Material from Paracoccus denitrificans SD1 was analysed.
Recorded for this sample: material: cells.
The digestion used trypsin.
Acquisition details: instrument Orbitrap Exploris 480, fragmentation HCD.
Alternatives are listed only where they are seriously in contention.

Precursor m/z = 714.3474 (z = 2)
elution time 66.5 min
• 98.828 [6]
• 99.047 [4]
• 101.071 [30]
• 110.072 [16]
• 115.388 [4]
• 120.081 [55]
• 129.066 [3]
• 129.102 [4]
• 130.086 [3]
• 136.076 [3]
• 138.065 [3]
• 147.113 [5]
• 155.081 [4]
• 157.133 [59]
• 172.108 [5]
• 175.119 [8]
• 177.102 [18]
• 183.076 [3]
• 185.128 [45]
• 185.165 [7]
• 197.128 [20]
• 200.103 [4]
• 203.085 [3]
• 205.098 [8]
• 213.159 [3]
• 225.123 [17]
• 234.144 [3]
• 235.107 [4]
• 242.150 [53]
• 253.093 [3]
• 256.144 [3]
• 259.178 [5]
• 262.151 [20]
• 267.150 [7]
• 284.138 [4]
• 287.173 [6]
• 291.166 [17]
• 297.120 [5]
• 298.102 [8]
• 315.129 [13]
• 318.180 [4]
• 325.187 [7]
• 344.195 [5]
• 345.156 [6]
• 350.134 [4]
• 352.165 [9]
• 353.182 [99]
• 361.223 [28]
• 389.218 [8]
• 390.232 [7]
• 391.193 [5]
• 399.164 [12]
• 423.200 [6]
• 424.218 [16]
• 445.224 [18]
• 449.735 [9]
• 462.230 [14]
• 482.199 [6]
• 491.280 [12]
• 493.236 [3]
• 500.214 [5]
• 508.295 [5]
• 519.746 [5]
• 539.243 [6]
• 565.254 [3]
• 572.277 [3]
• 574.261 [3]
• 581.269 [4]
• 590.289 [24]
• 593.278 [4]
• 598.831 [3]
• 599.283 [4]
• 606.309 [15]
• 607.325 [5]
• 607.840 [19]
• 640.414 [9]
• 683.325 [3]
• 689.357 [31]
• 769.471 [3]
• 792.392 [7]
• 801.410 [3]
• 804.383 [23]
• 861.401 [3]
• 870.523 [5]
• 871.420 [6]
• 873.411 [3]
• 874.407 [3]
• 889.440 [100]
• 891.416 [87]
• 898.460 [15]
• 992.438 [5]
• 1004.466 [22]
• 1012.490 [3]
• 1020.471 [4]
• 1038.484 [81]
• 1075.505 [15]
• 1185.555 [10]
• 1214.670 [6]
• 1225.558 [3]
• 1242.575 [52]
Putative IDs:
* (pyro)-QLQADPWDTVGSK (high, 90%)
Theoretical neutral mass: 1426.6729 Da
Mass error: +5.2 ppm
Matched intensity: 34%
Cleavages seen: 11 of 12
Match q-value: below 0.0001
Protein: 30S ribosomal protein S1 (Pden_3786, A1B8K8)
Location: 278-290
Protein's organism: Paracoccus denitrificans
Order not shown by the fragments: Q1-L2
Peak assignments:
  889.44 y8
  353.18 b3
  101.07 imm(Q)
  1004.47 y9
  197.13 a2
  445.22 y8(2+)
  291.17 y3
  225.12 b2
  424.22 b4
  1075.51 y10
  606.31 y6
  315.13 int(QAD)
  399.16 int(DPW)
  491.28 y5
  1185.56 y11-H2O
  792.39 y7
  390.23 y4
  325.19 a3
  539.24 b5
  147.11 y1
  500.21 int(PWDT)
  593.28 y11-H2O(2+)
  129.10 y1-H2O
  599.28 int(PWDTV)
  234.14 y2
  130.09 y1-NH3
Probably mixed in: ALGFFSDVQAESR, charge 2, m/z 713.85; its peaks: y1 175.12, b2 185.13, b3 242.15, y2 262.15, b4 389.22, y3 391.19, y4 462.23, y5 590.29, y6 689.36, y7 804.38, y8 891.42, y9 1038.48, y11 1242.58